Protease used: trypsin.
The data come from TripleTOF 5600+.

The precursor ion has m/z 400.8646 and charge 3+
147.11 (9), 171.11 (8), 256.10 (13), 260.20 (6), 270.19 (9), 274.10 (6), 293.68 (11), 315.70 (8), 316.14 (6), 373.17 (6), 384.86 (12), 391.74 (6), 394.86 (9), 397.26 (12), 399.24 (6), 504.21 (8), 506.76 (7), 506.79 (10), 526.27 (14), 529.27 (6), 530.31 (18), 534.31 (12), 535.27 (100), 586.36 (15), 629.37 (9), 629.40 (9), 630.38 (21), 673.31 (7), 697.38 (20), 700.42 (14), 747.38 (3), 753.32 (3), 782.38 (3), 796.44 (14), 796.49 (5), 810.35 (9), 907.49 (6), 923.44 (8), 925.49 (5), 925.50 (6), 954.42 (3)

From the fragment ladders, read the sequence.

The precursor ion at m/z 400.8646 carries charge 3+, so its neutral mass is 1199.572 Da.

y ions read from the C-terminal end; the starting point is water plus a proton (19.018):
y1 147.11: +128.09 = K
y2 260.20: +113.09 = L/I
y3 397.26: +137.06 = H
y4 534.31: +137.05 = H
y5 697.38: +163.07 = Y
y6 796.44: +99.06 = V
y7 925.49: +129.05 = E
Gap from the last y ion to MH+: 275.09 = a mass that would fit M(+15.99) + Q

These singly charged ions give only part of the sequence: <275.09>EVYHHLK. Read L as L or I.

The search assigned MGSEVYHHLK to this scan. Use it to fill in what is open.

Gap 275.09 -> MGS (275.094)
Its calculated mass is 1199.576 Da, and the precursor gives 1199.572.

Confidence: very high
Fragment assignments:
147.11	y(1)
260.20	y(2)
394.86	precursor-H2O+++
397.26	y(3)
504.21	b(5)
506.76	y(8)++
526.27	y(9)-H2O++
534.31	y(4)
535.27	y(9)++
697.38	y(5)
796.44	y(6)
907.49	y(7)-H2O
925.49	y(7)